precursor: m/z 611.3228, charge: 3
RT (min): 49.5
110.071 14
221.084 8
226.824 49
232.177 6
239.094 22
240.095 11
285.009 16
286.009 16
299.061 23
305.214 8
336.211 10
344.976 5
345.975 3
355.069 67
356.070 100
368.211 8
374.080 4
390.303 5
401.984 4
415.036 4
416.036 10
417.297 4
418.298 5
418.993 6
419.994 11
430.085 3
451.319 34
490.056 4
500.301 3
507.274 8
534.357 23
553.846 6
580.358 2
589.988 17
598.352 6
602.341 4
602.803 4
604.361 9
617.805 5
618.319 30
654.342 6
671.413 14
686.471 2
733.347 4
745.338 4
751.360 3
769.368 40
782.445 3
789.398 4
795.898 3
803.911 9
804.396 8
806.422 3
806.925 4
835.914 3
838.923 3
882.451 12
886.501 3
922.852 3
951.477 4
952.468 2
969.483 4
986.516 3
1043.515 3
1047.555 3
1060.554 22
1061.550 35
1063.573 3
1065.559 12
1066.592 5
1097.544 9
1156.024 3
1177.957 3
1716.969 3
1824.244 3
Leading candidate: (tmtpro)-SDFDLSQHM(ox)K(tmtpro) (high, 99%)
PTMs: a TMTpro tag on the N-terminus, oxidation on M9 and a TMTpro tag on K10 | Chemical formula: C67[13C]14H128N16[15N]4O25S | Theoretical neutral mass: 1830.9431 Da | Precursor mass error: +1.9 ppm | Intensity explained: 28% | Protein: Glycine--tRNA ligase (glyQS, Q6MNT9) | Protein's organism: Bdellovibrio bacteriovorus | Measured neutral mass: 1830.947 Da | Residues whose order the peaks leave open: S1-D2
Fragment matches: imm H (110.071) | tag ion (305.214) | y3-CH4SO²⁺ (336.211) | y3²⁺ (368.211) | y1 (451.319) | b2 (507.274) | y2-CH4SO (534.357) | precursor-CH4SO³⁺ (589.988) | y2 (598.352) | b8²⁺ (617.805) | b3 (654.342) | y3-CH4SO (671.413) | b4-H2O (751.360) | b4 (769.368) | b5 (882.451) | y5-CH4SO (886.501) | b6-H2O (951.477) | b6 (969.483) | b7 (1097.544)

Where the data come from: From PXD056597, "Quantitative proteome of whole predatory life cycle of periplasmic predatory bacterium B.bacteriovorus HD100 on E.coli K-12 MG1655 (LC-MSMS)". The specimen is from Bdellovibrio bacteriovorus HD100. Sample details: strain: HD100 and K-12 MG1655; material: cell pellet; genotype: wild type; medium: Ca/HEPES buffer. The proteins underwent trypsin digestion. Acquisition instrument: Orbitrap Fusion Lumos.